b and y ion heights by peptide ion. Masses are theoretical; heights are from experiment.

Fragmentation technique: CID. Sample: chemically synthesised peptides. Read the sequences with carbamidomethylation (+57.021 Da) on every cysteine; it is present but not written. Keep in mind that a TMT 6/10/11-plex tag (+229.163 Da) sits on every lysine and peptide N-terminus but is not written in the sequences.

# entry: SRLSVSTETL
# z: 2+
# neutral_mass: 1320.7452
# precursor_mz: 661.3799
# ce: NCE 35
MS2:
233.150 : 9 = y2
317.202 : 1 = b1
386.748 : 6 = b5 2+
430.264 : 9 = b6 2+
463.240 : 5 = y4
473.303 : 7 = b2
480.787 : 20 = b7 2+
545.309 : 100 = b8 2+
550.272 : 2 = y5
595.833 : 70 = b9 2+
673.419 : 4 = b4
772.488 : 26 = b5
859.520 : 7 = b6
960.568 : 7 = b7
1005.557 : 2 = y9
1089.610 : 26 = b8
1190.658 : 2 = b9

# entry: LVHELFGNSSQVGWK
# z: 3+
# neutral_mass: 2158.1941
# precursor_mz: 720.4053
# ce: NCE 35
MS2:
290.194 : 2 = b3 2+
343.254 : 5 = b1
354.716 : 9 = b4 2+
359.726 : 1 = y4 2+
376.276 : 26 = y1
411.258 : 11 = b5 2+
442.323 : 5 = b2
484.792 : 7 = b6 2+
513.303 : 4 = b7 2+
562.355 : 27 = y2
567.809 : 2 = y8 2+
570.324 : 22 = b8 2+
579.382 : 6 = b3
596.320 : 3 = y9 2+
613.840 : 30 = b9 2+
619.377 : 94 = y3
657.356 : 12 = b10 2+
669.854 : 3 = y10 2+
708.424 : 24 = b4
770.920 : 100 = b12 2+
790.917 : 7 = y12 2+
799.430 : 38 = b13 2+
821.508 : 13 = b5
846.503 : 9 = y5
859.447 : 1 = y13 2+
892.470 : 22 = b14 2+
908.981 : 4 = y14 2+
933.536 : 9 = y6
968.577 : 11 = b6
1020.568 : 4 = y7
1025.598 : 4 = b7
1134.610 : 2 = y8
1139.641 : 3 = b8
1191.632 : 3 = y9
1313.705 : 1 = b10

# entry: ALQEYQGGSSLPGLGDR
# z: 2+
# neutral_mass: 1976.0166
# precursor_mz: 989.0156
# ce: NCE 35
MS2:
301.207 : 2 = b1
414.291 : 3 = b2
542.350 : 3 = b3
572.291 : 5 = y12 2+
718.344 : 28 = y14 2+
782.374 : 2 = y15 2+
901.474 : 5 = y9
1143.575 : 35 = y12
1163.589 : 25 = b9
1250.621 : 42 = b10
1306.639 : 86 = y13
1363.706 : 100 = b11
1435.681 : 43 = y14
1460.758 : 3 = b12
1517.780 : 6 = b13
1563.740 : 34 = y15
1630.864 : 15 = b14
1676.824 : 45 = y16
1687.885 : 3 = b15
1802.912 : 66 = b16

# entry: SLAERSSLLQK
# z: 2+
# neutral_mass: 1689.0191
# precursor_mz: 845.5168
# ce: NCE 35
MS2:
317.202 : 20 = b1
376.276 : 80 = y1
430.286 : 28 = b2
501.323 : 33 = b3
504.334 : 53 = y2
530.837 : 100 = y7 2+
537.311 : 5 = b8 2+
593.853 : 8 = b9 2+
595.359 : 5 = y8 2+
617.418 : 49 = y3
630.366 : 71 = b4
657.883 : 30 = b10 2+
687.419 : 13 = y10 2+
730.502 : 36 = y4
786.467 : 41 = b5
817.534 : 57 = y5
873.499 : 11 = b6
904.567 : 76 = y6
960.531 : 14 = b7
1060.668 : 62 = y7
1073.615 : 30 = b8
1186.699 : 56 = b9
1189.710 : 14 = y8
1260.747 : 19 = y9
1314.758 : 82 = b10
1373.831 : 14 = y10

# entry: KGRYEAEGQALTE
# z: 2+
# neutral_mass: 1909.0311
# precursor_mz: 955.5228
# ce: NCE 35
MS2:
582.351 : 21 = b6 2+
587.428 : 13 = b1
618.309 : 2 = y6
644.450 : 1 = b2
646.872 : 41 = b7 2+
662.312 : 1 = y12 2+
675.383 : 13 = b8 2+
739.412 : 63 = b9 2+
747.352 : 24 = y7
774.930 : 100 = b10 2+
800.551 : 6 = b3
818.389 : 4 = y8
831.472 : 87 = b11 2+
881.996 : 71 = b12 2+
963.614 : 1 = b4
1092.657 : 15 = b5
1163.694 : 33 = b6
1266.596 : 2 = y11
1292.736 : 15 = b7
1323.618 : 9 = y12
1349.758 : 3 = b8
1477.816 : 4 = b9
1548.854 : 3 = b10
1661.938 : 3 = b11

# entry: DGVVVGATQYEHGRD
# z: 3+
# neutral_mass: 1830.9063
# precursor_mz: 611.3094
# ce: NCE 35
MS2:
242.617 : 8 = y4 2+
290.146 : 4 = y2
345.197 : 4 = b1
347.167 : 28 = y3
388.670 : 7 = y6 2+
402.219 : 2 = b2
452.699 : 11 = y7 2+
484.226 : 43 = y4
501.287 : 29 = b3
503.223 : 30 = y8 2+
538.741 : 15 = y9 2+
567.252 : 96 = y10 2+
600.355 : 100 = b4
616.786 : 1 = y11 2+
666.321 : 6 = y12 2+
699.424 : 49 = b5
715.855 : 3 = y13 2+
743.380 : 28 = b12 2+
744.365 : 9 = y14 2+
756.445 : 40 = b6
771.891 : 16 = b13 2+
776.332 : 62 = y6
827.482 : 39 = b7
849.942 : 2 = b14 2+
904.391 : 22 = y7
928.530 : 13 = b8
1005.438 : 11 = y8
1056.589 : 8 = b9
1076.476 : 4 = y9
1133.497 : 12 = y10
1219.652 : 1 = b10
1232.565 : 2 = y11
1348.695 : 6 = b11

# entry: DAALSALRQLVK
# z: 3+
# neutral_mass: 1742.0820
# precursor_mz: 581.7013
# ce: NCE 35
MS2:
345.197 : 35 = b1
358.747 : 3 = y4 2+
376.276 : 96 = y1
416.234 : 12 = b2
436.798 : 17 = y5 2+
475.344 : 74 = y2
487.271 : 27 = b3
493.340 : 7 = y6 2+
514.309 : 100 = b8 2+
528.858 : 11 = y7 2+
578.338 : 3 = b9 2+
588.428 : 24 = y3
600.355 : 31 = b4
628.916 : 17 = y9 2+
634.880 : 40 = b10 2+
664.435 : 37 = y10 2+
684.414 : 62 = b11 2+
687.387 : 28 = b5
699.953 : 76 = y11 2+
716.487 : 57 = y4
758.425 : 65 = b6
871.509 : 21 = b7
872.588 : 20 = y5
985.672 : 5 = y6
1027.610 : 2 = b8
1268.752 : 3 = b10
1367.821 : 3 = b11

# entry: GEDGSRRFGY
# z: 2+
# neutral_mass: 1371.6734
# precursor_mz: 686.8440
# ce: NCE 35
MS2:
287.192 : 2 = b1
386.171 : 1 = y3
393.206 : 1 = y6 2+
416.234 : 19 = b2
421.717 : 11 = y7 2+
479.230 : 4 = y8 2+
494.262 : 10 = b7 2+
531.261 : 100 = b3
542.272 : 11 = y4
543.752 : 5 = y9 2+
567.796 : 3 = b8 2+
588.283 : 7 = b4
596.307 : 67 = b9 2+
675.315 : 4 = b5
698.373 : 2 = y5
831.416 : 3 = b6
842.427 : 70 = y7
957.454 : 9 = y8